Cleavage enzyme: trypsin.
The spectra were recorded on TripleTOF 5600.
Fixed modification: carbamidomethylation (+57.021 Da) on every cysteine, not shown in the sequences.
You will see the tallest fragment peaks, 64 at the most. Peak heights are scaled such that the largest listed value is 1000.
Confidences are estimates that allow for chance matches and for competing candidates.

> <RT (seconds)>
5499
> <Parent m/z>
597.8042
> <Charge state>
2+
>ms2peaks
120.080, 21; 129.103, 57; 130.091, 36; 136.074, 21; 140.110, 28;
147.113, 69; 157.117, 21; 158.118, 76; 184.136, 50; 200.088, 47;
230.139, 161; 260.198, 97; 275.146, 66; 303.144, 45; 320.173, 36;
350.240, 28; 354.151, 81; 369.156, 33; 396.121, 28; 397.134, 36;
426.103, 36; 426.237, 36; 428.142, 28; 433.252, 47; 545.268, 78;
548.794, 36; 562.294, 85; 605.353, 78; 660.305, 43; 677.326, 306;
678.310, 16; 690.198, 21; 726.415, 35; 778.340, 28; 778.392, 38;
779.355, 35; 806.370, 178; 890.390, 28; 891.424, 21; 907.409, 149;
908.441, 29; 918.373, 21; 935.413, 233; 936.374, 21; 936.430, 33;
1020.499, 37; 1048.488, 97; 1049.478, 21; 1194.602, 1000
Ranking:
#1 RYLEDEELK (0.99)
Theoretical neutral mass: 1193.5928 Da
Error: +0.9 ppm
Bond coverage: 6 of 8
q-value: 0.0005
Measured neutral mass: 1193.594 Da
Order not shown by the fragments: R1-Y2, L3-E4
Peak annotations:
mz,ion
147.113,y1
260.198,y2
320.173,b2
562.294,b4
677.326,b5
806.370,b6
935.413,b7
1048.488,b8
129.103,y1-H2O
1020.499,y8-H2O
303.144,b2-NH3
545.268,b4-NH3
660.305,b5-NH3
1194.602,precursor
136.074,Y immonium